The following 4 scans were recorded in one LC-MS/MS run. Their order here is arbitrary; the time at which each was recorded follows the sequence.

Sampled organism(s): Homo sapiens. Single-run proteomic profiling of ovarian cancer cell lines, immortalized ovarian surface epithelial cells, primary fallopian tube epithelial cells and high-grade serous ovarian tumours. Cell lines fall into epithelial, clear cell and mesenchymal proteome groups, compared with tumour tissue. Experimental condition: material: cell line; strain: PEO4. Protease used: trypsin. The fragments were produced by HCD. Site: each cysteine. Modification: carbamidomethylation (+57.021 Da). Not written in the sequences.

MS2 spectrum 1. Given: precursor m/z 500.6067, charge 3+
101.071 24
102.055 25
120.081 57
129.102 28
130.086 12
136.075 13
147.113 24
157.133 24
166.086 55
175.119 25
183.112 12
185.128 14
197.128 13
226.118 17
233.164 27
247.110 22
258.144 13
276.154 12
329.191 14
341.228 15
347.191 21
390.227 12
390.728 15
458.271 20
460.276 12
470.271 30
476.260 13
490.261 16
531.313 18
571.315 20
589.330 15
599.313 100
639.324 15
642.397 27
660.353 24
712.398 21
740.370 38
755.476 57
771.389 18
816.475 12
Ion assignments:
m/z 101.071: Q immonium
m/z 102.055: E immonium
m/z 129.102: y1-H2O
m/z 130.086: y1-NH3
m/z 147.113: y1
m/z 258.144: y2-H2O
m/z 276.154: y2
m/z 341.228: b3
m/z 347.191: y3
m/z 460.276: y4
m/z 470.271: b4
m/z 531.313: y5
m/z 571.315: a5
m/z 599.313: b5
m/z 660.353: y6
m/z 712.398: b6
m/z 771.389: y7-NH3
Best match: RALEELQEALAEK (confident, 99%)
Recorded at 177.3 min

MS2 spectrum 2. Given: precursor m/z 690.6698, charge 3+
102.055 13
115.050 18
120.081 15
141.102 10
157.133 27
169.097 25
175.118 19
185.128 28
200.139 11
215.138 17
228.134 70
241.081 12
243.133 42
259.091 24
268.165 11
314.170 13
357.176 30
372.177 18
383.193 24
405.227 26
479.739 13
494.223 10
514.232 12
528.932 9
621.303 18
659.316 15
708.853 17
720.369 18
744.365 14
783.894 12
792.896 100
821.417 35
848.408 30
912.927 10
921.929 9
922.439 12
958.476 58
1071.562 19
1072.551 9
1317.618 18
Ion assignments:
m/z 102.055: E immonium
m/z 115.050: b1
m/z 141.102: int PA-CO
m/z 169.097: int PA
m/z 175.118: y1
m/z 200.139: a2
m/z 215.138: int LE-CO
m/z 228.134: b2
m/z 241.081: int EE-H2O
m/z 243.133: int LE
m/z 259.091: int EE
m/z 268.165: int PAV
m/z 357.176: b3
m/z 372.177: int LEE
m/z 383.193: int PAVD
m/z 405.227: y3
m/z 479.739: y8++
m/z 514.232: int PAVDM
m/z 621.303: y5
m/z 659.316: y11++
m/z 708.853: y12++
m/z 720.369: y6
m/z 744.365: y13++
m/z 783.894: y14-H2O++
m/z 792.896: y14++
m/z 821.417: y7
m/z 848.408: y15-H2O++
m/z 912.927: y16-H2O++
m/z 921.929: y16++
m/z 958.476: y8
m/z 1071.562: y9
m/z 1317.618: y11
Best match: [Carbamyl]-ALEEPAVDMLHTVTDMVR (confident, 99%)
Recorded at 253.5 min

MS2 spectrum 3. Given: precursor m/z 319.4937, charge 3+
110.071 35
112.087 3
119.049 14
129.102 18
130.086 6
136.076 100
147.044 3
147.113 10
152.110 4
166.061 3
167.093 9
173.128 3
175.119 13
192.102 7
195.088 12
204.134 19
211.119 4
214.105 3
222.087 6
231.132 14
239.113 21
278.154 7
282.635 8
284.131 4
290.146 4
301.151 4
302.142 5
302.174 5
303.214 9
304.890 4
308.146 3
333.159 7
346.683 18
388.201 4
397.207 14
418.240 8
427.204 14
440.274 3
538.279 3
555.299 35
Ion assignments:
m/z 110.071: H immonium
m/z 112.087: R-NH3 immonium
m/z 129.102: y1-H2O
m/z 130.086: y1-NH3
m/z 136.076: Y immonium
m/z 147.113: y1
m/z 152.110: y2++
m/z 211.119: int TH-CO
m/z 239.113: int TH
m/z 278.154: y4++
m/z 303.214: y2
m/z 346.683: y5++
m/z 388.201: y6-H2O++
m/z 397.207: y6++
m/z 418.240: y3
m/z 555.299: y4
Best match: YTHHDRK (confident, 99%)
Recorded at 4.0 min

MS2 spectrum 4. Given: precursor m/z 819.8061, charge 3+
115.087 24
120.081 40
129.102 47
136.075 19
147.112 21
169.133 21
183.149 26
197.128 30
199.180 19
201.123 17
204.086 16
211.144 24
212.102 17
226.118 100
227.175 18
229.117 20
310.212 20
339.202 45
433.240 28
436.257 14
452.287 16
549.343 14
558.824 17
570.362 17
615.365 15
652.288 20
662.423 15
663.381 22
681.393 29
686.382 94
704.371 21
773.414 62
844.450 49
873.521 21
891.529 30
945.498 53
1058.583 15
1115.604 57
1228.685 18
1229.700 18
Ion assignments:
m/z 129.102: y1-H2O
m/z 147.112: y1
m/z 169.133: int PV-CO
m/z 183.149: int IP-CO
m/z 197.128: int PV
m/z 199.180: int IL-CO
m/z 211.144: int IP
m/z 226.118: b4-H2O++
m/z 227.175: int IL
m/z 310.212: int PVI
m/z 339.202: int LPQ
m/z 433.240: y5
m/z 436.257: int PLPQ
m/z 452.287: int LPQI
m/z 549.343: int PLPQI
m/z 558.824: b10++
m/z 615.365: b11++
m/z 662.423: int PLPQIL
m/z 663.381: b6-H2O
m/z 681.393: b6
m/z 686.382: y8
m/z 773.414: y9
m/z 844.450: y10
m/z 873.521: b8-H2O
m/z 891.529: b8
m/z 945.498: y11
m/z 1058.583: y12
m/z 1115.604: y13
m/z 1228.685: y14
Best match: ENKPVIPLPQILGLTASPGVGGATK (confident, 99%)
Recorded at 247.6 min